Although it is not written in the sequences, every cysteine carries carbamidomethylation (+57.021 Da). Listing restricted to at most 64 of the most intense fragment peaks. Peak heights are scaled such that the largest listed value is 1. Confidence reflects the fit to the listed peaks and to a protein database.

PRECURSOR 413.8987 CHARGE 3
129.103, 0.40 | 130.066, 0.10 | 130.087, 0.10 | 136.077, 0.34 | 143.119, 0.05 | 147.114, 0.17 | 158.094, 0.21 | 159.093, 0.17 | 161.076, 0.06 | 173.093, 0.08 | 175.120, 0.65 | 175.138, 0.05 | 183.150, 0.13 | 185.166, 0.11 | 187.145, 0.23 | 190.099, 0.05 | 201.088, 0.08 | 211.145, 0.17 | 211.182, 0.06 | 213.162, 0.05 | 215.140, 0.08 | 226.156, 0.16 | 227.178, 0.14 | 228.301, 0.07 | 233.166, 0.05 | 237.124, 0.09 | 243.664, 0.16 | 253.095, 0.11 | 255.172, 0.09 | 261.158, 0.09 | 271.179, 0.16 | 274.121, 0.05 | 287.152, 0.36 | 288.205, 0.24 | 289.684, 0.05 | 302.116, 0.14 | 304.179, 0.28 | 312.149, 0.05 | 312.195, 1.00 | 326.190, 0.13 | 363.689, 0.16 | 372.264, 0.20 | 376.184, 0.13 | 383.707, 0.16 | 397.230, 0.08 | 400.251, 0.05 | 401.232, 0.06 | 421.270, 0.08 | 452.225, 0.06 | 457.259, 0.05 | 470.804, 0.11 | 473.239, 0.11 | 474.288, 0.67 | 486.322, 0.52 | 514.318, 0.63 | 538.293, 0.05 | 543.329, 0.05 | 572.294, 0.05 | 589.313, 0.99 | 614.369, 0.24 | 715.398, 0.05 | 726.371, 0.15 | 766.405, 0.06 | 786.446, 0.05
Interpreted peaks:
m/z 175.12: y1
m/z 288.21: y2
m/z 474.29: y3
m/z 589.31: y4
m/z 726.37: y5
m/z 363.69: y5^2
m/z 304.18: b2
m/z 401.23: b3
m/z 514.32: b4
m/z 326.19: b5^2
m/z 766.41: b6
m/z 383.71: b6^2
m/z 158.09: y1-17
m/z 271.18: y2-17
m/z 457.26: y3-17
m/z 538.29: y8-17^2
m/z 287.15: b2-17
m/z 486.32: a4
m/z 183.15: int PL-28
m/z 211.15: int PL
m/z 253.10: int HD
m/z 274.12: int DW-28
m/z 302.12: int DW
m/z 159.09: W immonium
Suggested sequence: FRPLHDWLR (0.99)
PTMs: none; Calculated mass: 1238.6673 Da; Precursor error: +5.6 ppm; Share of listed intensity explained: 55%; Bond coverage: 7 of 8; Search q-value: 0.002; From protein: Angiotensin-converting enzyme (BmAcer, Q9NDS8); Residues: 596-604; Measured neutral mass: 1238.674 Da; Cleavage: one end was not made by the enzyme

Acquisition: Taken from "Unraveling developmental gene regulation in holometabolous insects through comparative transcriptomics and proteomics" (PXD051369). The biological source of the sample is Bombyx mori. Experimental condition: material: whole animal; time: egg, freshly laid (white); stage: egg. Proteins were proteolysed with trypsin. Run on Orbitrap Exploris 480, fragmented with HCD.